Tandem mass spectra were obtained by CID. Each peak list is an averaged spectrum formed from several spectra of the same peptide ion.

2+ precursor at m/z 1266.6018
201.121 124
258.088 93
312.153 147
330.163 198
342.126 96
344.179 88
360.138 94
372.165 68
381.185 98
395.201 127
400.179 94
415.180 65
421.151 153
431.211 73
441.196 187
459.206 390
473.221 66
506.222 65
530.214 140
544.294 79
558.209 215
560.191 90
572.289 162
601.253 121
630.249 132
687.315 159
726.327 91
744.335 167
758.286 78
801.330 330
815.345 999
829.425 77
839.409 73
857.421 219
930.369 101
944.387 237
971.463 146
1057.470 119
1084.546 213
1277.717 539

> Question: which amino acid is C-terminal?
Alanine, A.

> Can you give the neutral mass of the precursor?
That works out to 2531.189 Da: (m/z − 1.00728) × 2.

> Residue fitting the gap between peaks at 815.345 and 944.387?
A residue mass of 129.043, that of glutamate (E), matches the observed gap of 129.042.

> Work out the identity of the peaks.
y4 at 395.201, y7 at 815.345, y8 at 944.387, y9 at 1057.470, b3 at 330.163, b4 at 459.206, b5 at 572.289, b6 at 687.315, b7 at 744.335, b8 at 857.421, b9 at 971.463, b10 at 1084.546, b3-H2O at 312.153, b4-H2O at 441.196, b7-H2O at 726.327, b8-H2O at 839.409, a2 at 201.121, a4 at 431.211, a5 at 544.294, a8 at 829.425, int(PC[Carbamidomethyl]) at 258.088, int(ETE-H2O) at 342.126, int(TEI) at 344.179, int(ETE) at 360.138, int(YHA) at 372.165, int(DGLN) at 400.179, int(EIDG) at 415.180, int(PC[Carbamidomethyl]Y) at 421.151, int(ETEI) at 473.221, int(NIYD) at 506.222, int(PC[Carbamidomethyl]YH) at 558.209

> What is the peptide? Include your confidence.
VETEIDGLNIYDILEPC[Carbamidomethyl]YHAPA (confidence 0.99)

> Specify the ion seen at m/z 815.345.
The ion y7 gives the peak at m/z 815.345; it corresponds to the last 7 residues (PCYHAPA), charge 1+.

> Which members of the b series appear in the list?
b3, b4, b5, b6, b7, b8, b9 and b10.